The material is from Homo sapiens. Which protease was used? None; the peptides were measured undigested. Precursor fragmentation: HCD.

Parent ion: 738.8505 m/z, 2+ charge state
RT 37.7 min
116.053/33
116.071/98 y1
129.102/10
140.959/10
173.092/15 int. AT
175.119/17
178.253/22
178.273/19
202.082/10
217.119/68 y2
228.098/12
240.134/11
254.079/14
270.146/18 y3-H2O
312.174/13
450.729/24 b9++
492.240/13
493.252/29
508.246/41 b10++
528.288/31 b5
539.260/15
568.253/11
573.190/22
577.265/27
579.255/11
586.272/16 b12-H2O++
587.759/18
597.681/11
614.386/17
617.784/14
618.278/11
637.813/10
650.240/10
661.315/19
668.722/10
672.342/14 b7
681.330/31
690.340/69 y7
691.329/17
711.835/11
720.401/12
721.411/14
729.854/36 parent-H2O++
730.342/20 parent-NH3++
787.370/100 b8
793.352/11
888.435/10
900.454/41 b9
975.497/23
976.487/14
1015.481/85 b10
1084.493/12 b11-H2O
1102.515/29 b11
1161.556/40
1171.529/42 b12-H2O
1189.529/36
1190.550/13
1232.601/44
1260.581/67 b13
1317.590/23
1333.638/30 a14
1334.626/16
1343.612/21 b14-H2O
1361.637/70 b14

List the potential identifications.
RVGSQGSDLDSSATP
Confidence in the match: confident, 99%

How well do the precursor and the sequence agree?
The calculated value is m/z 738.8499, and the resulting error is +0.8 ppm.

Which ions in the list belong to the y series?
y1, y2 and y7.